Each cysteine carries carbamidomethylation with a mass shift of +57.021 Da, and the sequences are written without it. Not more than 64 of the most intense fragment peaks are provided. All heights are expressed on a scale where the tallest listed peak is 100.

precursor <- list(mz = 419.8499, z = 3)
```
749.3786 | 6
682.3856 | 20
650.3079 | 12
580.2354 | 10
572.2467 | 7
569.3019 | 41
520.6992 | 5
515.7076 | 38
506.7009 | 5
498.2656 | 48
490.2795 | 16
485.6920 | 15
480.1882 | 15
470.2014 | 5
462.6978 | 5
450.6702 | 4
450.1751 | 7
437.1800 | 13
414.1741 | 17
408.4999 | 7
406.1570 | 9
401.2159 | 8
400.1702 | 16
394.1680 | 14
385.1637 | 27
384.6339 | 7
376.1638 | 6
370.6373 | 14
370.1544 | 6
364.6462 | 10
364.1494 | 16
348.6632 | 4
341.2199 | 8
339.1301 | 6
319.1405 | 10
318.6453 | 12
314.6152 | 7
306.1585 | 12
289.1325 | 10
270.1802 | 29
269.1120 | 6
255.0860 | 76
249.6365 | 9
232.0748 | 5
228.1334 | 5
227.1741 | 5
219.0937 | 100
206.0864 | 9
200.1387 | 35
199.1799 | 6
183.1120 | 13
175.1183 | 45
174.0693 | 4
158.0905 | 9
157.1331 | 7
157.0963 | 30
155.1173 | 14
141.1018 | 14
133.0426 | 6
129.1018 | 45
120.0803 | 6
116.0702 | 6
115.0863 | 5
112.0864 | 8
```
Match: NLAGDVCAIMR with a calcium ion in place of two protons (+37.947 Da) (unlocalised)
Confidence: highly likely
Could also be: none
Measured neutral mass: 1256.528 Da
Peak identities:
| m/z | ion |
|---|---|
| 175.1183 | y1 |
| 515.7076 | y9^2 |
| 200.1387 | a2 |
| 414.1741 | parent-17^3 |
| 490.2795 | y4 |
| 480.1882 | y8^2 |
| 306.1585 | y2 |
| 650.3079 | y5 |
| 289.1325 | y2-17 |
| 158.0905 | y1-17 |
| 112.0864 | R-17 immonium |
| 572.2467 | y10^2 |
| 133.0426 | C(cam) immonium |
| 749.3786 | y6 |
| 506.7009 | y9-18^2 |
| 228.1334 | b2 |

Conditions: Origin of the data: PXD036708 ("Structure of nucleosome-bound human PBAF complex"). organism=Homo sapiens. Experimental condition: strain: Expi293F; material: purified recombinant PBAF complex bound to acetylated nucleosome; treatment: DSS cross-linking with ADP-BeF3. Protein digestion was performed with trypsin. Instrument = Q Exactive; fragmentation = HCD.